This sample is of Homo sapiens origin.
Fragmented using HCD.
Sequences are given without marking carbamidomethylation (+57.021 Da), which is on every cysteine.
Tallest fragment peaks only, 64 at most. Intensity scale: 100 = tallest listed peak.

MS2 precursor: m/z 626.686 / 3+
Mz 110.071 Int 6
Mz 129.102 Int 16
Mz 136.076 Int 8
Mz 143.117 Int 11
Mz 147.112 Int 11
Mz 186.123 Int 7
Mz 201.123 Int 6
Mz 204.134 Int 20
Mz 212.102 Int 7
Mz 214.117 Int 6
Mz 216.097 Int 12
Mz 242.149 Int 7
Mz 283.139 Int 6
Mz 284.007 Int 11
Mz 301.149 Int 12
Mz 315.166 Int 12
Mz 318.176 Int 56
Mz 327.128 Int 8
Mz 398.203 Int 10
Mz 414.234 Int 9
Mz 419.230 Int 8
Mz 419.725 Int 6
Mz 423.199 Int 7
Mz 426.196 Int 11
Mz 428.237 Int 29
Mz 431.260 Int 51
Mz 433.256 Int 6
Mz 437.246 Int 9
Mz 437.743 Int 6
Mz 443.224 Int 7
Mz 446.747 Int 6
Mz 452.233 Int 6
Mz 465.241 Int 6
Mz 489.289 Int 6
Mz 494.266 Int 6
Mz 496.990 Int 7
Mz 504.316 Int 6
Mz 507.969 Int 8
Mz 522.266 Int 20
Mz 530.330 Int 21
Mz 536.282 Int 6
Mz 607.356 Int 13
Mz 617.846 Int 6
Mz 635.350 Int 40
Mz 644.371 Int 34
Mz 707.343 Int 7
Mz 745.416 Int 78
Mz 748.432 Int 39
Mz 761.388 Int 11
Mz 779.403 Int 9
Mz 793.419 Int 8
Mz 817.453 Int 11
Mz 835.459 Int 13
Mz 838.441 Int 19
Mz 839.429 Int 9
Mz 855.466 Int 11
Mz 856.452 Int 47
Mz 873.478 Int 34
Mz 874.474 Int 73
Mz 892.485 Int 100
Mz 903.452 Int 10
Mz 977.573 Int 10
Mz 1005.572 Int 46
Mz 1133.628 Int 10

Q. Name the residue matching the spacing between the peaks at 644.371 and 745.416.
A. Observed difference: 101.045. Matching residue: threonine (T). Residue mass: 101.048.

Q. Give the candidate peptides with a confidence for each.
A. LVDHGILSGIQTNVINGK
Confidence in the match: high, 99%

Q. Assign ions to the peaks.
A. 147.112 y1, 204.134 y2, 318.176 y3, 431.260 y4, 530.330 y5, 644.371 y6, 745.416 y7, 873.478 y8, 437.246 y8 2+, 465.241 b4, 522.266 b5, 635.350 b6, 748.432 b7, 835.459 b8, 892.485 b9, 446.747 b9 2+, 1005.572 b10, 1133.628 b11, 617.846 b12 2+, 129.102 y1-H2O, 186.123 y2-H2O, 301.149 y3-NH3, 414.234 y4-NH3, 855.466 y8-H2O, 856.452 y8-NH3, 428.237 y8-H2O 2+, 817.453 b8-H2O, 874.474 b9-H2O, 437.743 b9-H2O 2+, 607.356 a6, 977.573 a10, 201.123 internal LS, 214.117 internal NV, 216.097 internal TN, 242.149 internal IQ, 315.166 internal TNV, 423.199 internal DHGI, 443.224 internal QTNV, 110.071 imm. H

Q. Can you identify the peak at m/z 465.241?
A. The ion b4 gives the peak at m/z 465.241; it corresponds to the first 4 residues (LVDH), charge 1+.

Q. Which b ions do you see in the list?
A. b4, b5, b6, b7, b8, b9, b10, b11 and b12.

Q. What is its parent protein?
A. Polyunsaturated fatty acid lipoxygenase ALOX15B (ALOX15B, O15296), residues 289 to 306.